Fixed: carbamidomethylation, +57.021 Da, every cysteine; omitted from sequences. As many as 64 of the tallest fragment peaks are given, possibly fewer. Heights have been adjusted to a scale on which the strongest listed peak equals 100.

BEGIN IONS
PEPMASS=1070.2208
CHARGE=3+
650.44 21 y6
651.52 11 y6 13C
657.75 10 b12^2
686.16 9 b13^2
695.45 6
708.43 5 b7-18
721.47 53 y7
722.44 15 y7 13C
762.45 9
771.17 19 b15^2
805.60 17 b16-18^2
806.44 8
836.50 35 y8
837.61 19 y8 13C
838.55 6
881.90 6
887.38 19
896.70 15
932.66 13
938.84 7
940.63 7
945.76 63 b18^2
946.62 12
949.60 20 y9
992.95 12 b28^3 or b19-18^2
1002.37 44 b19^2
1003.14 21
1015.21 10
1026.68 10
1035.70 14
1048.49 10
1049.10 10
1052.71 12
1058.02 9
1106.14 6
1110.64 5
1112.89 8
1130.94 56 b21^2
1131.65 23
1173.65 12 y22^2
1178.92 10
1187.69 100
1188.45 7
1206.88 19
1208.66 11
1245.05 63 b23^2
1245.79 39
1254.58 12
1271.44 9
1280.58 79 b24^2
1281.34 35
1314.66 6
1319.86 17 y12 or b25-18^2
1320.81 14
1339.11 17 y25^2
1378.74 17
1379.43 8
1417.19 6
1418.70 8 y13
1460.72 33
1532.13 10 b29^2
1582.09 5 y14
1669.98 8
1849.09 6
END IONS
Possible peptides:
1. GIFLTHGHEHAIGAVSYVLEQLDAPVYGSK, probability 99%
Mods: none
Formula: C147H222N38O43
Monoisotopic mass: 3207.6353 Da
Error: +1.6 ppm
Intensity explained: 52%
Bond coverage: 14 of 29
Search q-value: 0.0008
Source protein: Ribonuclease J 2 (rnj2, Q99UJ7)
Residues: 71-100
Taxon: Staphylococcus aureus
Order taken from the database: G1-T5, H6-H8, E9-I12, A14-V15, E20-Q21, P25-S29

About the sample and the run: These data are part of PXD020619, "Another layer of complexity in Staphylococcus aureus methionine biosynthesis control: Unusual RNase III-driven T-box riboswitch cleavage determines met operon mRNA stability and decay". Taxonomy: Staphylococcus aureus subsp. aureus str. Newman. Proteins were cut into peptides with trypsin. The fragment scans are low resolution (about ±0.5 m/z).